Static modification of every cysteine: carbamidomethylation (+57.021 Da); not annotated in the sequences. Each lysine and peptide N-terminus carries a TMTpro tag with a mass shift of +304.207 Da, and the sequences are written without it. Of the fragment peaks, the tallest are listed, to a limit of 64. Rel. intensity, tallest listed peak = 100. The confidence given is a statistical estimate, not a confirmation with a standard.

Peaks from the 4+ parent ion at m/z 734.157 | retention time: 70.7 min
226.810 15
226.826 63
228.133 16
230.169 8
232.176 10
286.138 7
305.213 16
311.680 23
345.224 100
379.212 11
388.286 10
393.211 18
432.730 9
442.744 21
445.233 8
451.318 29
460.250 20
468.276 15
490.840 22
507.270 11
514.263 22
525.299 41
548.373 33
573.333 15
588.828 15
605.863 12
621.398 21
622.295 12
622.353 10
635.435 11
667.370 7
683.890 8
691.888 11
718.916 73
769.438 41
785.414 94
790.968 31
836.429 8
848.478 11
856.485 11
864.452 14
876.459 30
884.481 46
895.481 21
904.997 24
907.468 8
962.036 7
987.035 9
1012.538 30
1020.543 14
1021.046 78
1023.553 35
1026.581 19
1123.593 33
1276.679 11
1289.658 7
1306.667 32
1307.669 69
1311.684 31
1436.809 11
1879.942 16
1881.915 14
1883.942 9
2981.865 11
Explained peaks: y1 +K at 451.318, y2 +P at 548.373, y3^2+ +K at 490.840, y5^2+ +DD at 605.863, y7 +PE at 1436.809, y7^2+ at 718.916, y8^2+ +T at 769.438, y11^2+ +GDV at 904.997, b1 +Y at 468.276, b2 +G at 525.299, b3 +P at 622.353, b4 +Y at 785.414, b5 +V at 884.481, b6 +Q at 1012.538, a5 at 856.485, int. LGD at 286.138, cleaved tag at 305.213
Peptide: YGPYVQLGDVTPEDDKPK (99%)
Calculated monoisotopic mass: 2932.6004 Da
Matched intensity: 34%
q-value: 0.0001
Protein: DNA topoisomerase 1 (topA, Q6MP96)
Organism: Bdellovibrio bacteriovorus
Precursor neutral mass: 2932.599 Da
Residues the ladder does not order: G8-V10, P12-E13

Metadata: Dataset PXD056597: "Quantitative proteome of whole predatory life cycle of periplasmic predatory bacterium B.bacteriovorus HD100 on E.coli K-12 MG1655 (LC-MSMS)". Sampled organism(s): Bdellovibrio bacteriovorus HD100. The sample: strain: HD100 and K-12 MG1655; material: cell pellet; genotype: wild type; medium: Ca/HEPES buffer. Enzyme used for proteolysis: trypsin. The peptides were measured on Orbitrap Fusion Lumos.